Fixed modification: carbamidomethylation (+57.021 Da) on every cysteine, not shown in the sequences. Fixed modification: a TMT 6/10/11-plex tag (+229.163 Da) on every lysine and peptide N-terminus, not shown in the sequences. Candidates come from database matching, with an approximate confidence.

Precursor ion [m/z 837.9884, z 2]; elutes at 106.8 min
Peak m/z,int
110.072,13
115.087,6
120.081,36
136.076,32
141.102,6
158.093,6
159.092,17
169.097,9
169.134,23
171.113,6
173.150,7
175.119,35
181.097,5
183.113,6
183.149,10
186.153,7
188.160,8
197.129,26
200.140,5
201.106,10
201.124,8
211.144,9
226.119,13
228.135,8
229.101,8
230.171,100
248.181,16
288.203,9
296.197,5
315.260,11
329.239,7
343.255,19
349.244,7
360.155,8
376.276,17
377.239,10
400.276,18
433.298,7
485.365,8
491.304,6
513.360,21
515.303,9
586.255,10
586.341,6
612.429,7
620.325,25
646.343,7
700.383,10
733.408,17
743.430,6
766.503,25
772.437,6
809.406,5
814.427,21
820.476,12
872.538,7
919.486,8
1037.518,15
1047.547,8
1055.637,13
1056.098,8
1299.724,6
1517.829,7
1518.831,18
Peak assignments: 120.081 [Imm-F], 158.093 [y1-NH3], 159.092 [Imm-W], 175.119 [y1], 230.171 [tag ion], 288.203 [y2], 349.244 [a1], 377.239 [b1], 620.325 [b3], 733.408 [b4], 919.486 [b5], 1047.547 [b6], 1055.637 [y8]
Ranking:
* FQDLWQLLNIR (90%)
Formula: C76[13C]4H124N19[15N]O19
Backbone bonds with an ion: 7 of 10
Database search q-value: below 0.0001
Protein: Methionine--tRNA ligase (metG, Q31P47)
Position in protein: 78-88
Observed mass: 1673.962 Da

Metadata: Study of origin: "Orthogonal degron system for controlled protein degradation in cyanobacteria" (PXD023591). The sample was obtained from Synechococcus elongatus PCC 7942 = FACHB-805. Sample conditions: strain: PCC 7942; method: TMT labelling, nanoLC-MS/MS Q Exactive HF-X, HCD DDA; mixed conditions: uninduced, 2 h induced, 4 h induced degron system (3 replicates each). The proteins underwent trypsin digestion.